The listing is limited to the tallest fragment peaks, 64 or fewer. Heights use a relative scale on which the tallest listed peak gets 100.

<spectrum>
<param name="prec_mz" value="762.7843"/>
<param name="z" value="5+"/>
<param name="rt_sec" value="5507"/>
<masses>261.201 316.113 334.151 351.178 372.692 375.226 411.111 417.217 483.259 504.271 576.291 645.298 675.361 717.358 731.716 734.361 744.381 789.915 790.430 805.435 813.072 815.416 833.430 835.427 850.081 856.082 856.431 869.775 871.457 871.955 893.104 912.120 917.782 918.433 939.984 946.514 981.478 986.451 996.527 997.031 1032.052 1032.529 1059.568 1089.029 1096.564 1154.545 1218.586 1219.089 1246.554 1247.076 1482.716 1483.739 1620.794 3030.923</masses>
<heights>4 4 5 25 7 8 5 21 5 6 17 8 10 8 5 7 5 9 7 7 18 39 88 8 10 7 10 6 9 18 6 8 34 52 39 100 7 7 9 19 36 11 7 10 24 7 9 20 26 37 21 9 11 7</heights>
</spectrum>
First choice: VNHPQVSALLGEEDEEALHYLTRVEVTEFEDIK
Confidence in the match: 90%
Calculated monoisotopic mass: 3808.8796 Da
Matched intensity: 64%
Source protein: Protein SET (SET, Q01105)
Residues: 100-132
Protein's organism: Homo sapiens
Fragment annotation: 946.514 = b9 | 833.430 = b8 | 815.416 = b8-18 | 939.984 = y15^2+ | 1032.052 = y17^2+ | 917.782 = y23^3+ | 351.178 = b3 | 1096.564 = y18^2+ | 417.217 = b8^2+ | 1219.089 = y20^2+ M+1 | 997.031 = y16^2+ M+1 | 871.955 = y14^2+ M+1 | 576.291 = b5 | 675.361 = b6 | 789.915 = y13^2+ | 871.457 = y14^2+ | 1218.586 = y20^2+ | 996.527 = y16^2+ | 375.226 = y3 | 805.435 = a8 | 372.692 = b7-18^2+ | 504.271 = y4 | 483.259 = internal PQVSA | 334.151 = b3-17 | 744.381 = b7-18 | 316.113 = internal GEE

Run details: Biological source: Homo sapiens. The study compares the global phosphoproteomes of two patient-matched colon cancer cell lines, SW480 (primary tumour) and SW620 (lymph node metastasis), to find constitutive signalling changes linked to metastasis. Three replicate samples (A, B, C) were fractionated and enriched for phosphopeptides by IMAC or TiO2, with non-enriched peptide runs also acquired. Cell lysates digested; peptides fractionated (HLB fractions), phosphopeptides enriched by IMAC (fractions 1, 2-3) or TiO2 (elutions 1, 2); non-enriched peptides also analysed; LC-MS/MS on Q Exactive, duplicate injections. Sample conditions: material: cultured colon cancer cells; method: Q Exactive LC-MS/MS. Fragmentation used: HCD.